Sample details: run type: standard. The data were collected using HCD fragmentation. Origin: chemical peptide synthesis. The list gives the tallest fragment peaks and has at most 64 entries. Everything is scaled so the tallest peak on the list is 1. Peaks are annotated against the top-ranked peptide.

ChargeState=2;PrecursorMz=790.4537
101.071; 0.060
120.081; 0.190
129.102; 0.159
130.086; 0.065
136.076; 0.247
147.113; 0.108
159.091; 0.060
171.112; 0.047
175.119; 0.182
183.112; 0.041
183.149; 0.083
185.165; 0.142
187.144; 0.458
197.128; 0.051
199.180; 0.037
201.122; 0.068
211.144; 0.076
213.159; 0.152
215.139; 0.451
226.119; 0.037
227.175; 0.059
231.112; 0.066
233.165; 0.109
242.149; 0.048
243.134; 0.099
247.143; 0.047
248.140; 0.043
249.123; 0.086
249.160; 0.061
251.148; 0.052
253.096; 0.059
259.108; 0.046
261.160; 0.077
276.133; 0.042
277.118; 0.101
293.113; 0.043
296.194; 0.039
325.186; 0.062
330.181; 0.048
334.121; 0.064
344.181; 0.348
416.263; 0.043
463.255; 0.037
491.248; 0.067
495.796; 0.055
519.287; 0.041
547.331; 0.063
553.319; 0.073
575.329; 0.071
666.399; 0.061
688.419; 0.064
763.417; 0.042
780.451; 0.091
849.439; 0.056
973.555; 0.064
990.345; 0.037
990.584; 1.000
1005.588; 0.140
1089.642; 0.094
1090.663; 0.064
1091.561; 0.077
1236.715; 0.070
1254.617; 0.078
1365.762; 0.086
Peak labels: 990.58: y8 | 187.14: a2 | 215.14: b2 | 344.18: b3 | 120.08: imm. F | 175.12: y1 | 277.12: internal-EF | 243.13: internal-LE | 1089.64: y9 | 780.45: y6 | 249.12: internal-EF-CO | 1365.76: y11 | 183.15: internal-PI-CO | 211.14: internal-PI | 553.32: y4 | 575.33: internal-PINLH | 1236.72: y10 | 491.25: b4 | 973.56: y8-NH3 | 325.19: internal-PIN | 666.40: y5 | 101.07: imm. Q | 495.80: y8²⁺ | 251.15: internal-LH | 197.13: b2-H2O | 242.15: internal-LQ | 247.14: internal-FV | 259.11: internal-EF-H2O | 416.26: y3 | 763.42: y6-NH3 | 463.26: a4
Peptide call: TLEFVPINLHLQR
Conf.: secure, 99%
Modified residues: none; Chemical formula: C73H118N20O19; Calculated mass: 1578.8882 Da; Error: +2.9 ppm; Measured neutral mass: 1578.893 Da